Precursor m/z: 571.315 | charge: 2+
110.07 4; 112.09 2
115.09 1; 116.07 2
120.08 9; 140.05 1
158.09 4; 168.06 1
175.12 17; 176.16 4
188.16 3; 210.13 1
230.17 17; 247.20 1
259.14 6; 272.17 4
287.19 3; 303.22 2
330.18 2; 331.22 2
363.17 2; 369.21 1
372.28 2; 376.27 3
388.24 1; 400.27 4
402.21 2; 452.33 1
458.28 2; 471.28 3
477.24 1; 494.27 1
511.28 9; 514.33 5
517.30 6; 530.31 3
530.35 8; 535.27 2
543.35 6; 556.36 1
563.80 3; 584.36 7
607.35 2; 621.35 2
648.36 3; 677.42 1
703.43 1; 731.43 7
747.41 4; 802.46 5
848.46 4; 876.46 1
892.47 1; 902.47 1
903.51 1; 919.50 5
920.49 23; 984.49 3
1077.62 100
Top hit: [TMT6plex]-TGM[Oxidation]IFATR
How sure: 0.99
Lower-ranked matches: -
PTMs: a TMT 6/10/11-plex tag on the N-terminus and oxidation on M3
Molecular formula: C47[13C]4H85N12[15N]O14S
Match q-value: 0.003
Observed mass: 1140.615 Da
Order not fixed by the main ion series: F5-T7
Explained peaks:
  230.17 tag ion
  175.12 y1
  120.08 imm(F)
  731.43 b5-CH4SO
  584.36 b4-CH4SO
  259.14 y2-NH3
  802.46 b6-CH4SO
  158.09 y1-NH3
  747.41 y7-CH4SO
  848.46 b6-H2O
  471.28 b3-CH4SO
  648.36 b4
  331.22 b1
  303.22 a1
  112.09 imm(R-NH3)
  535.27 b3
  607.35 y5
  330.18 y3-NH3
  494.27 y4
  388.24 b2
  477.24 y4-NH3
  903.51 b7-CH4SO

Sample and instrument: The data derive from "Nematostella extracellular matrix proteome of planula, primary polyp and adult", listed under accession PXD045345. Species sampled: Nematostella vectensis. Sample details: material: decellularized mesoglea (extracellular matrix). For digestion, trypsin was used. Spectrometer: Q Exactive.